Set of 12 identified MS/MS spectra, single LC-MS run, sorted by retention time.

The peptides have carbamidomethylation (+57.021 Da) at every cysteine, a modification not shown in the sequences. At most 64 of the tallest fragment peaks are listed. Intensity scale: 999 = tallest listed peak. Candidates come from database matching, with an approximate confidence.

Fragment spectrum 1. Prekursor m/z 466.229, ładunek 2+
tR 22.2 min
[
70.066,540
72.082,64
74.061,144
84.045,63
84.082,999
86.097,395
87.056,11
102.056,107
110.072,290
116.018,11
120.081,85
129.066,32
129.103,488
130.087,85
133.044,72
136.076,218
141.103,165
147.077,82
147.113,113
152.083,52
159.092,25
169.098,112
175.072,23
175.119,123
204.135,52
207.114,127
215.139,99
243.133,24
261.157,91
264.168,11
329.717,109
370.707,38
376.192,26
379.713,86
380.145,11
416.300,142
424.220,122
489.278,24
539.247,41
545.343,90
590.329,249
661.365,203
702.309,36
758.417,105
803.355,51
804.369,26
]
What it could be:
#1 KTYDYGGK (confidence 90%)
Cleavages seen: 7 of 7 | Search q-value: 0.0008 | Residues whose order the peaks leave open: none
Annotation:
| m/z | ion |
|---|---|
| 84.08 | immonium K-NH3 |
| 129.10 | y1-H2O |
| 136.08 | immonium Y |
| 74.06 | immonium T |
| 424.22 | y4 |
| 147.11 | y1 |
| 261.16 | y3 |
| 130.09 | y1-NH3 |
| 204.14 | y2 |
| 803.36 | y7 |
| 539.25 | y5 |
| 702.31 | y6 |
| 376.19 | b3-NH3 |

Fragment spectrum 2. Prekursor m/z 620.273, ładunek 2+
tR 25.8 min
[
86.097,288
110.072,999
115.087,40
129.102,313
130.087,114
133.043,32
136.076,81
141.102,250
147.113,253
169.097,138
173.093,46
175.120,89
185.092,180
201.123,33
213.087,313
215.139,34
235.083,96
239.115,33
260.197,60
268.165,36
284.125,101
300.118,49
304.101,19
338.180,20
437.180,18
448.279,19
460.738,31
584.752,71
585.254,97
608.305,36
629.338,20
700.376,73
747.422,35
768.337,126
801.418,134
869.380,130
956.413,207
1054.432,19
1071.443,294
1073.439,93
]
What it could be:
#1 APDSTCCSTLK (confidence 99%)
Cleavages seen: 9 of 10 | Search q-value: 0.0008 | Residues whose order the peaks leave open: S8-T9
Annotation:
| m/z | ion |
|---|---|
| 129.10 | y1-H2O |
| 213.09 | internal PD |
| 1071.44 | y9 |
| 86.10 | immonium L/I |
| 147.11 | y1 |
| 141.10 | a2 |
| 956.41 | y8 |
| 185.09 | internal PD-CO |
| 169.10 | b2 |
| 869.38 | y7 |
| 768.34 | y6 |
| 130.09 | y1-NH3 |
| 284.13 | b3 |
| 585.25 | y10++ isotope |
| 584.75 | y10++ |
| 260.20 | y2 |
| 300.12 | internal PDS |
| 608.31 | y5 |
| 215.14 | internal TL |
| 133.04 | immonium C(cam) |
| 448.28 | y4 |

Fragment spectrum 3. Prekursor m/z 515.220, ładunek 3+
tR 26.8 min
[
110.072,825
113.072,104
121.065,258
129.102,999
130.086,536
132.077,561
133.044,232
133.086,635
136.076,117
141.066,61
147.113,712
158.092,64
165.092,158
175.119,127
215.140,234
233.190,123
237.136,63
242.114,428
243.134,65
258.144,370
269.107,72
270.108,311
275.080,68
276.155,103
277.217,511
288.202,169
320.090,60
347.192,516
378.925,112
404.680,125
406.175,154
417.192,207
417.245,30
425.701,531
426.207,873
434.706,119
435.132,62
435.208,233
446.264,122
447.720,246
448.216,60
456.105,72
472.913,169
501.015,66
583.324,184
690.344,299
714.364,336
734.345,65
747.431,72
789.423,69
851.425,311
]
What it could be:
#1 NCGDM[+15.9949]VHMHVAEK (confidence 99%)
Cleavages seen: 8 of 12 | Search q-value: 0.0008 | Residues whose order the peaks leave open: N1-C2, G3-V6
Annotation:
| m/z | ion |
|---|---|
| 129.10 | y1-H2O |
| 426.21 | y7++ |
| 110.07 | immonium H |
| 147.11 | y1 |
| 130.09 | y1-NH3 |
| 347.19 | y3 |
| 258.14 | y2-H2O |
| 714.36 | y6 |
| 851.43 | y7 |
| 133.04 | immonium C(cam) |
| 583.32 | y5 |
| 165.09 | y3-H2O++ |
| 446.26 | y4 |
| 276.16 | y2 |
| 275.08 | b2 |
| 320.09 | internal GDM[+15.9949] |

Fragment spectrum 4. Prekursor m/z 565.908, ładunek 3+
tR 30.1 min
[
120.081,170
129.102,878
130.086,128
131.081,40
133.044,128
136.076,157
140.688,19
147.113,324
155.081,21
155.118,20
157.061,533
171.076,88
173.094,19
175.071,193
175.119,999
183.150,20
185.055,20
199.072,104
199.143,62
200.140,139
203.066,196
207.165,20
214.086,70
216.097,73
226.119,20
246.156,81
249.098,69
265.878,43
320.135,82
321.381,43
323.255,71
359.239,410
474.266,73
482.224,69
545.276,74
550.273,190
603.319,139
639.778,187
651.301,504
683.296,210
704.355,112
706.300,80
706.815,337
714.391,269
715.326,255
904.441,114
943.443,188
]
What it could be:
#1 SDQSDRPCM[+15.9949]EDALR (confidence 99%)
Cleavages seen: 6 of 13 | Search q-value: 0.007 | Residues whose order the peaks leave open: S1-D2, D5-E10, A12-L13
Annotation:
| m/z | ion |
|---|---|
| 175.12 | y1 |
| 651.30 | y11-CH4SO++ |
| 359.24 | y3 |
| 683.30 | y11++ |
| 203.07 | b2 |
| 175.07 | a2 |
| 639.78 | y10++ |
| 133.04 | immonium C(cam) |
| 474.27 | y4 |
| 185.06 | b2-H2O |

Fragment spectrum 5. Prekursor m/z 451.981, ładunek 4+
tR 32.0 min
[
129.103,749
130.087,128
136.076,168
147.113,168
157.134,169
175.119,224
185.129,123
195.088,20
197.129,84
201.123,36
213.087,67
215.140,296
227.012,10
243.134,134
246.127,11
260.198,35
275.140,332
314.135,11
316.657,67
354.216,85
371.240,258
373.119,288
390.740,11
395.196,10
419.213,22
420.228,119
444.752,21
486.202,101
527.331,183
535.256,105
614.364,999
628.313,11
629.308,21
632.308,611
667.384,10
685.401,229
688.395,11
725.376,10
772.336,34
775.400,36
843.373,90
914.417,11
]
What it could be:
#1 IELGHHSEAAKPDCIK (confidence 90%)
Cleavages seen: 7 of 15 | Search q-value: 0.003 | Residues whose order the peaks leave open: I1-E2, L3-H5, H6-K11
Annotation:
| m/z | ion |
|---|---|
| 129.10 | y1-H2O |
| 632.31 | y5 |
| 215.14 | a2 |
| 373.12 | internal PDC |
| 147.11 | y1 |
| 243.13 | b2 |
| 130.09 | y1-NH3 |
| 420.23 | y3 |
| 535.26 | y4 |
| 486.20 | internal PDCI |
| 316.66 | y5++ |
| 260.20 | y2 |
| 419.21 | y11+++ |
| 628.31 | y11++ |

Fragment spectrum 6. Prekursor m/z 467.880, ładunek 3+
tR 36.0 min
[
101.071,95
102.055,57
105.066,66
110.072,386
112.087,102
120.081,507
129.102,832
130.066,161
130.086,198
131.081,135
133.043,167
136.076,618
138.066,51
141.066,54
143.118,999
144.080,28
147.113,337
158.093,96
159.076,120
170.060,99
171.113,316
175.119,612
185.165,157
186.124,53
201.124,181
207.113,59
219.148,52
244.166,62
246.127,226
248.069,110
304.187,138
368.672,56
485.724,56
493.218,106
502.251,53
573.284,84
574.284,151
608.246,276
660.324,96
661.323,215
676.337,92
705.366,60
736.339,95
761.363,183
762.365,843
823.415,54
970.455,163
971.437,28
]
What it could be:
#1 ASCISFKDSACR (confidence 99%)
Cleavages seen: 6 of 11 | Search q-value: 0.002 | Residues whose order the peaks leave open: A1-S2, C3-I4, S5-F6, S9-C11
Annotation:
| m/z | ion |
|---|---|
| 175.12 | y1 |
| 120.08 | immonium F |
| 608.25 | y5 |
| 133.04 | immonium C(cam) |
| 131.08 | a2 |
| 159.08 | b2 |
| 493.22 | y4 |
| 112.09 | immonium R-NH3 |
| 158.09 | y1-NH3 |
| 736.34 | y6 |
| 368.67 | y6++ |
| 485.72 | y8++ |
| 141.07 | b2-H2O |

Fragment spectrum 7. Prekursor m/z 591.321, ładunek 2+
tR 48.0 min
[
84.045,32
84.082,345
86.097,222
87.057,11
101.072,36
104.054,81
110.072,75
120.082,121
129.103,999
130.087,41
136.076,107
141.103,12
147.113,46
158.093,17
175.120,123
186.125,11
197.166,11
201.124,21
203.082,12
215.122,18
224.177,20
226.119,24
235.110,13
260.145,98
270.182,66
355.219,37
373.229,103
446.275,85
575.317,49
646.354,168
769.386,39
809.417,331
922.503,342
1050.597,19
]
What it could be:
#1 MKLYAESLAR (confidence 99%)
Cleavages seen: 7 of 9 | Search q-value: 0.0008 | Residues whose order the peaks leave open: S7-A9
Annotation:
| m/z | ion |
|---|---|
| 84.08 | immonium K-NH3 |
| 922.50 | y8 |
| 809.42 | y7 |
| 86.10 | immonium L/I |
| 646.35 | y6 |
| 175.12 | y1 |
| 136.08 | immonium Y |
| 373.23 | b3 |
| 260.15 | b2 |
| 446.28 | y4 |
| 104.05 | immonium M |
| 575.32 | y5 |
| 355.22 | b3-H2O |
| 84.05 | immonium E-H2O |
| 201.12 | internal SL |
| 1050.60 | y9 |
| 158.09 | y1-NH3 |
| 235.11 | internal YA |

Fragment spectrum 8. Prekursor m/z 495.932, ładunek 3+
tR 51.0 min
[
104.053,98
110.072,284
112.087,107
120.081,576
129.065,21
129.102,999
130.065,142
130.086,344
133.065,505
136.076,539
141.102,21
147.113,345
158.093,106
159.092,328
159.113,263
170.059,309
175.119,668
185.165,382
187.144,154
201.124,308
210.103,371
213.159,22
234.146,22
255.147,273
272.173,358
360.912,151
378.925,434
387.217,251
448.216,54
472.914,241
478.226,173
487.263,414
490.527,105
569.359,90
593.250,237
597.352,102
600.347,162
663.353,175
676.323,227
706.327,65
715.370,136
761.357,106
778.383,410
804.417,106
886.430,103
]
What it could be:
#1 VRMPISSDLTNPR (confidence 99%)
Cleavages seen: 7 of 12 | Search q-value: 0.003 | Residues whose order the peaks leave open: V1-M3, P4-I5, T10-N11
Annotation:
| m/z | ion |
|---|---|
| 175.12 | y1 |
| 120.08 | b2-NH3++ |
| 487.26 | y4 |
| 272.17 | y2 |
| 255.15 | y2-NH3 |
| 387.22 | b3 |
| 600.35 | y5 |
| 715.37 | y6 |
| 112.09 | immonium R-NH3 |
| 158.09 | y1-NH3 |
| 886.43 | b8 |
| 597.35 | b5 |
| 104.05 | immonium M |
| 569.36 | a5 |

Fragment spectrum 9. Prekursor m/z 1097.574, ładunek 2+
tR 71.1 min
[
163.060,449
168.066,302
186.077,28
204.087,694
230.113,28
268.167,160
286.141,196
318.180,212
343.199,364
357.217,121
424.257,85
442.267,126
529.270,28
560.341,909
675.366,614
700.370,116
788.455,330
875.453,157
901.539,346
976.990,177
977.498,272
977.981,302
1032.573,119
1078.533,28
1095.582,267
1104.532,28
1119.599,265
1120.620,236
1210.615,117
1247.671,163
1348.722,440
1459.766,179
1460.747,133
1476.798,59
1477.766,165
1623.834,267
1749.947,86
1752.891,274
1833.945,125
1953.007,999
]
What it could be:
#1 ATIGVEFQTQSMLIDGKEVK (confidence 99%)
Cleavages seen: 11 of 19 | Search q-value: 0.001 | Residues whose order the peaks leave open: A1-G4, F7-Q8, G16-K20
Annotation:
| m/z | ion |
|---|---|
| 560.34 | y5 |
| 675.37 | y6 |
| 1348.72 | y12 |
| 343.20 | b4 |
| 901.54 | y8 |
| 788.46 | y7 |
| 1752.89 | y15 |
| 1623.83 | y14 |
| 1119.60 | y10 |
| 286.14 | internal GVE |
| 1459.77 | y13-NH3 |
| 1247.67 | y11 |
| 268.17 | b3-H2O |
| 442.27 | b5 |
| 1833.95 | y16-H2O |
| 357.22 | y3-H2O |
| 1032.57 | y9 |
| 700.37 | b7-H2O |
| 424.26 | b5-H2O |
| 230.11 | internal QT |

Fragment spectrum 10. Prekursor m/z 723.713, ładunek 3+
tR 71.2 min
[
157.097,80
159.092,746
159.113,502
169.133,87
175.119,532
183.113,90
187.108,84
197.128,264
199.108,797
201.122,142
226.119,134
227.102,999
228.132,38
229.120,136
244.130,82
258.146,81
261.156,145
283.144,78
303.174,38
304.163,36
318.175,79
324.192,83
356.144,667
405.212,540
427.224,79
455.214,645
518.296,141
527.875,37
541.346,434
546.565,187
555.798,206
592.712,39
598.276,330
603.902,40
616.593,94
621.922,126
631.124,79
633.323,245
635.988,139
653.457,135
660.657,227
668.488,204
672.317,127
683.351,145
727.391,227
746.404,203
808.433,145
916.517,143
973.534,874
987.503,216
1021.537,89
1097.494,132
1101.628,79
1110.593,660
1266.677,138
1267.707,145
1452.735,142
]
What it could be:
#1 VPEEVYSVGVHGGIIDLSGNK (confidence 99%)
Cleavages seen: 13 of 20 | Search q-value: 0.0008 | Residues whose order the peaks leave open: V1-P2, Y6-V8, G9-V10, G13-I14, N20-K21
Annotation:
| m/z | ion |
|---|---|
| 973.53 | y10 |
| 356.14 | internal PEE |
| 1110.59 | y11 |
| 455.21 | b4 |
| 405.21 | y4 |
| 197.13 | b2 |
| 633.32 | y6 |
| 555.80 | y11++ |
| 746.40 | y7 |
| 808.43 | y16++ |
| 261.16 | y2 |
| 916.52 | y9 |
| 518.30 | y5 |
| 1266.68 | y13 |
| 169.13 | a2 |
| 244.13 | y2-NH3 |
| 258.15 | internal LSG |
| 318.18 | y3 |

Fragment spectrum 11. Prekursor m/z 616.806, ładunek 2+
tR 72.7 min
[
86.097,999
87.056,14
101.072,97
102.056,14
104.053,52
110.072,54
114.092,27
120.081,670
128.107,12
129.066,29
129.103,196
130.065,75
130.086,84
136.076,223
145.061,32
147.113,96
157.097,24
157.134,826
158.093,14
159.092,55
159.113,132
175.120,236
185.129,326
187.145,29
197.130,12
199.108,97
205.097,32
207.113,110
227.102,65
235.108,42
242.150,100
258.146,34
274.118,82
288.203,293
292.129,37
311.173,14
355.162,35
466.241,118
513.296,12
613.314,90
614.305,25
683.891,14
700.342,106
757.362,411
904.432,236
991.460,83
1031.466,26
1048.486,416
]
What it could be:
#1 ALGSFGSFGSFR (confidence 99%)
Cleavages seen: 8 of 11 | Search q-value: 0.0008 | From protein: Probable aquaporin PIP2-4 (PIP2-4, Q9FF53) | Residues whose order the peaks leave open: A1-L2, G9-F11
Annotation:
| m/z | ion |
|---|---|
| 86.10 | immonium L/I |
| 157.13 | a2 |
| 120.08 | immonium F |
| 1048.49 | y10 |
| 757.36 | y7 |
| 185.13 | b2 |
| 175.12 | y1 |
| 904.43 | y8 |
| 466.24 | y4 |
| 207.11 | internal SF-CO |
| 700.34 | y6 |
| 242.15 | b3 |
| 613.31 | y5 |
| 991.46 | y9 |
| 274.12 | internal GSF-H2O |
| 235.11 | internal SF |
| 292.13 | internal GSF |
| 258.15 | internal LGS |
| 145.06 | internal GS |
| 205.10 | internal FG |
| 1031.47 | y10-NH3 |
| 311.17 | b4-H2O |
| 158.09 | y1-NH3 |

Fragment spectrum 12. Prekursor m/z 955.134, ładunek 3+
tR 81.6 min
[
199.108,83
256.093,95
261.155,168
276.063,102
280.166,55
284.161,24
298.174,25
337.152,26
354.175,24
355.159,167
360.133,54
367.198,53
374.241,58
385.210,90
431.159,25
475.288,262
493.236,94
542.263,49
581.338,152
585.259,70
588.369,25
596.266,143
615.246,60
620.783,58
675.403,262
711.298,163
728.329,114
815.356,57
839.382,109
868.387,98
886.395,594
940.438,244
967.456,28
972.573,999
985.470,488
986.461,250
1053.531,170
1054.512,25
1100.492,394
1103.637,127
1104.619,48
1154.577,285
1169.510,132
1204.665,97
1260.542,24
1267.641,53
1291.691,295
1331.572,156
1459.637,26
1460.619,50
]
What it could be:
#1 LPSPM[+15.9949]GESAVDCAQLSTMPTVSLTIGGK (confidence 90%)
#2 PLSPM[+15.9949]GESAVDCAQLSTMPTVSLTIGGK (confidence 5%)
Two adjacent residues could be the other way round.
Cleavages seen: 18 of 27 | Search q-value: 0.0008 | Residues whose order the peaks leave open: L1-S3, P4-M5, G6-E7, T17-M18, P19-V21, G26-K28
Annotation for the first candidate:
| m/z | ion |
|---|---|
| 972.57 | y10 |
| 886.40 | b9 |
| 985.47 | b10 |
| 1100.49 | b11 |
| 1291.69 | y13 |
| 675.40 | y7 |
| 475.29 | y5 |
| 261.16 | y3 |
| 1331.57 | b13 |
| 728.33 | b7 |
| 276.06 | internal DC |
| 868.39 | b9-H2O |
| 1204.67 | y12 |
| 385.21 | internal PTVS |
| 199.11 | internal PT |
| 615.25 | internal PSPM[+15.9949]GE |
| 374.24 | y4 |
| 815.36 | b8 |
| 280.17 | b3-H2O |
| 360.13 | internal CAQ |
| 542.26 | b5 |
| 967.46 | b10-H2O |
| 1459.64 | b14 |
| 298.17 | b3 |
| 588.37 | y6 |
| 431.16 | internal PM[+15.9949]GE |
| 1260.54 | b12 |

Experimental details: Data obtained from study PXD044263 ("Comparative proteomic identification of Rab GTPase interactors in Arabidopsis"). The material is from Arabidopsis thaliana. The study sought candidate interactors of post-Golgi Rab GTPases in Arabidopsis roots. GFP-tagged RAB-A5c, RAB-A2a and RAB-G3f were pulled down with anti-GFP beads from crosslinked microsomes, with untagged wild-type Col-0 plants as control, about three replicates per line. Interactor lists were ranked by comparing the proteomes. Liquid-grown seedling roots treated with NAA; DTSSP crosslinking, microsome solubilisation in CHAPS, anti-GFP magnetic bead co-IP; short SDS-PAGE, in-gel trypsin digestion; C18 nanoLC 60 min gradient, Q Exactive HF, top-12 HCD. Recorded for this sample: strain: Col-0; material: roots; treatment: naphthyl acetic acid; dose: 5 µM; time: 3 days after treatment (17 days growth); medium: 0.3x Murashige and Skoog, 1% sucrose, liquid; extract: anti-GFP co-immunoprecipitation of crosslinked microsomes. Digestion of the proteins employed trypsin.